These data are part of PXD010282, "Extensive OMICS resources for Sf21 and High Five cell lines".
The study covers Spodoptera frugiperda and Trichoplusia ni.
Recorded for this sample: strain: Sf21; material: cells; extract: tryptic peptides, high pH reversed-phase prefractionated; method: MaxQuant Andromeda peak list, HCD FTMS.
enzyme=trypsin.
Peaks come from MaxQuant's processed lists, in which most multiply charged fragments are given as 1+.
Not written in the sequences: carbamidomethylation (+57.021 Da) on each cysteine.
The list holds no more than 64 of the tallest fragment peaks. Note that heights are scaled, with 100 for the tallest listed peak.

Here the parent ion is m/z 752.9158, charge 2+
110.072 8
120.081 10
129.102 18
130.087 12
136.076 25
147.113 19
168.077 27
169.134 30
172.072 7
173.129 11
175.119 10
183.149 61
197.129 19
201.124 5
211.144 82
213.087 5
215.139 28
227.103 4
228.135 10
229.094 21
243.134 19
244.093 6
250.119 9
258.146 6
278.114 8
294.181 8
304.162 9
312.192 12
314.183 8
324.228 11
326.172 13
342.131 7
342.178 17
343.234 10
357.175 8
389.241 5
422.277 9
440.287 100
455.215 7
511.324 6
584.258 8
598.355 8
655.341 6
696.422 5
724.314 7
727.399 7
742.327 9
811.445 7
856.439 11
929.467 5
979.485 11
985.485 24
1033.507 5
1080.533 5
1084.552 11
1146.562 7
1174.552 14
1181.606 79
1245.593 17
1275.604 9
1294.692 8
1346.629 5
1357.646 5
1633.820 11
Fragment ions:
147.113: y1
343.234: y3
440.287: y4
511.324: y5
598.355: y6
727.399: y7
856.439: y8
985.485: y9
1084.552: y10
1181.606: y11
1294.692: y12
211.144: b2
324.228: b3
129.102: y1-H2O
130.087: y1-NH3
422.277: y4-H2O
183.149: a2
169.134: internal-PV-CO
197.129: internal-PV
294.181: internal-PPV
326.172: internal-PVE
455.215: internal-PVEE
584.258: internal-PVEEE
Match: LPLPVEEESAPPVK
P(correct): 0.99
Formula: C69H113N15O22 | Precursor mass error: -0.9 ppm | Matched intensity: 58% | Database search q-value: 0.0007 | Measured neutral mass: 1503.817 Da | Residues whose order the peaks leave open: L1-P2, P12-V13